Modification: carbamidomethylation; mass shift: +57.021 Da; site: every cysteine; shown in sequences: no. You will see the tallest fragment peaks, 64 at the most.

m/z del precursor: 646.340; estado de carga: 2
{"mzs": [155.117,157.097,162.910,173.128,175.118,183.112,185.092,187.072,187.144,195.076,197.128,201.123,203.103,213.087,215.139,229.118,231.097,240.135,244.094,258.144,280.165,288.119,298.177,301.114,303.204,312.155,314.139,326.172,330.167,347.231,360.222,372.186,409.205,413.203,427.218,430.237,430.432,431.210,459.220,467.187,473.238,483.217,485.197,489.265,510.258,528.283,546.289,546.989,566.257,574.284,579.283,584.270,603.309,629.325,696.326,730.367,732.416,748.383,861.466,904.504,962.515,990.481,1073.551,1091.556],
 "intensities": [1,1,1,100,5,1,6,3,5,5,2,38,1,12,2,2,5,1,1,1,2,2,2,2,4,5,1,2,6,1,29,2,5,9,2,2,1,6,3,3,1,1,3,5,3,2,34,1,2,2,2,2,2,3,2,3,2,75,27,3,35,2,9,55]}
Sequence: TVETITTGEGGVK (prob. 99%)
Formula: C54H94N14O22 | Monoisotopic mass: 1290.6667 Da | Matched intensity: 87% | Stretches of unproven order: T1-V2, G11-K13
Peak identities: int. GV 157.097, a2 173.128, b2-H2O 183.112, int. TT-H2O 185.092, int. GE 187.072, int. TI-CO 187.144, int. TI-H2O 197.128, b2 201.123, int. TT 203.103, int. ET-H2O 213.087, int. TI 215.139, int. VE 229.118, int. ET 231.097, int. GEG 244.094, int. TGE 288.119, int. GEGG 301.114, y3 303.204, b3-H2O 312.155, b3 330.167, y4 360.222, b4-H2O 413.203, b4 431.210, y5 489.265, y6-H2O 528.283, y6 546.289, y7-H2O 629.325, y8-H2O 730.367, y8 748.383, y9 861.466, y10 962.515, y11-H2O 1073.551, y11 1091.556

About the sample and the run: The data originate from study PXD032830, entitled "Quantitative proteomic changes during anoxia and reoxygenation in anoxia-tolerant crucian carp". The sample: organism: Carassius carassius. Proteolytic enzyme: trypsin. The mass spectrometer was Q Exactive.